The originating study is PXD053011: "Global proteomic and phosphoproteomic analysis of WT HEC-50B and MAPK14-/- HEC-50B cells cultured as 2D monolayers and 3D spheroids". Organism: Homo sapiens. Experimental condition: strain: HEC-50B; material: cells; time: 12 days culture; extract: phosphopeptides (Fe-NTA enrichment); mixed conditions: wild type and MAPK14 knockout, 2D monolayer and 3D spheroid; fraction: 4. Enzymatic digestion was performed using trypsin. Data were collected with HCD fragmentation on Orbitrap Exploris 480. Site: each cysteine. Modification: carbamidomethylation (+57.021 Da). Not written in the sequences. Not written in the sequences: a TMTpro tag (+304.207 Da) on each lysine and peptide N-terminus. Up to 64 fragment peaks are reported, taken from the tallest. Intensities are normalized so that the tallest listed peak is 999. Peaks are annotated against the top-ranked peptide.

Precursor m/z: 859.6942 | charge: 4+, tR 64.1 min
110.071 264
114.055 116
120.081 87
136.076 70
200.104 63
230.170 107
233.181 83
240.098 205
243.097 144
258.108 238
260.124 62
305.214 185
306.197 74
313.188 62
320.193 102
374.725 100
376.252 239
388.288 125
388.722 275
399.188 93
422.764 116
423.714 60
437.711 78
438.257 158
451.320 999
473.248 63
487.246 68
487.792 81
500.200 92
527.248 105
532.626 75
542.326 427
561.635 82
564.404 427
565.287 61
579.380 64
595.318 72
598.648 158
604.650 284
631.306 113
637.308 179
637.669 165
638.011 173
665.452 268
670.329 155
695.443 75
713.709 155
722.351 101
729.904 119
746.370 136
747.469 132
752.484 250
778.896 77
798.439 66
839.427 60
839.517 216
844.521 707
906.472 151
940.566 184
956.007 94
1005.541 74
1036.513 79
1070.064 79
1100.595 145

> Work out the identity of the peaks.
y1 +K = 451.32 | y2 +L = 564.40 | y3 +T = 665.45 | y4 +S = 752.48 | y5 +S = 839.52 | y6 +T = 940.57 | y7 +C = 1100.60 | b1 +A = 376.25 | b5++ = 437.71 | b6++ +V = 487.25 | b10++ = 722.35 | b11++ +L = 778.90 | b12+++ +H = 565.29 | b14+++ +SE = 637.31 | b15+++ +V = 670.33 | b17+++ +VE = 746.37 | b3-H3PO4 = 542.33 | b5-H3PO4++ = 388.72 | b6-H3PO4++ = 438.26 | b7-H3PO4++ = 487.79 | b11-H3PO4++ = 729.90 | b12-H3PO4++ = 798.44 | b14-H3PO4++ = 906.47 | b15-H3PO4++ = 956.01 | b16-H3PO4++ = 1005.54 | b17-H3PO4++ = 1070.06 | internal QE-H2O = 240.10 | internal QE = 258.11 | immonium H = 110.07 | tag ion = 305.21

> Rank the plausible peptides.
APS[+79.9663]PHVVQENLHSEVVEVCTSSTLK
Match probability: 99%

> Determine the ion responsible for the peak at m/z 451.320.
The identity of the m/z 451.320 peak is y1: the last residue (K), charge 1+.

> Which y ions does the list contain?
y1, y2, y3, y4, y5, y6 and y7.

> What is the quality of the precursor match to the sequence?
Since the calculated m/z is 859.6923, the error works out to +2.2 ppm.